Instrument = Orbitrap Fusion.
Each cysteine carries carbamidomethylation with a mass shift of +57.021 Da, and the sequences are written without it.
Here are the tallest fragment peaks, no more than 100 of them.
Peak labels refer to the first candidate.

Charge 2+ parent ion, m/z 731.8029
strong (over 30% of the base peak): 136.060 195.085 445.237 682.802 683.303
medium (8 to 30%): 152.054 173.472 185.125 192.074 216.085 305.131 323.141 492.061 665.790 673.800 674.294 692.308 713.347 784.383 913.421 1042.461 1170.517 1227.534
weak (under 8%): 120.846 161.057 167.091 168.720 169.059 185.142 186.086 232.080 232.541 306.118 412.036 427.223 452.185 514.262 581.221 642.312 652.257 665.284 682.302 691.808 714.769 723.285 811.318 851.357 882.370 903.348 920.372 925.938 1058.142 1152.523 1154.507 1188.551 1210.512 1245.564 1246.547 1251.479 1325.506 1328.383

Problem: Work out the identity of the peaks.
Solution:
y1 +R[Label:13C(6)15N(4)]	185.125
y3 +PY	445.237
y6 +AQS[Phospho]	811.318
y7 +A	882.370
y11	1325.506
b2 +HG	195.085
b3 +Q	323.141
b4 +E	452.185
b5 +E	581.221
b6 +A	652.257
b7 +A	723.285
b8 +Q	851.357
y3-H2O	427.223
y4-H3PO4	514.262
y5-H3PO4	642.312
y6-H3PO4	713.347
y7-H3PO4	784.383
y8-H3PO4	913.421
y9-H3PO4	1042.461
y10-H3PO4	1170.517
y10-NH3	1251.479
y11-H3PO4	1227.534
b3-H2O	305.131
b3-NH3	306.118
b9-H3PO4	920.372
a2	167.091
parent-H3PO4^2	682.802
GQ internal	186.086
parent-H3PO4^2 isotope	683.303

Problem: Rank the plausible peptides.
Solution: HGQEEAAQS[Phospho]PYR[Label:13C(6)15N(4)]
How sure: secure

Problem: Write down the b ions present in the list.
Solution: b2, b3, b4, b5, b6, b7 and b8.

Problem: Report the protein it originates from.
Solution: F-box only protein 6 (FBXO6, Q9NRD1), residues 276 to 287.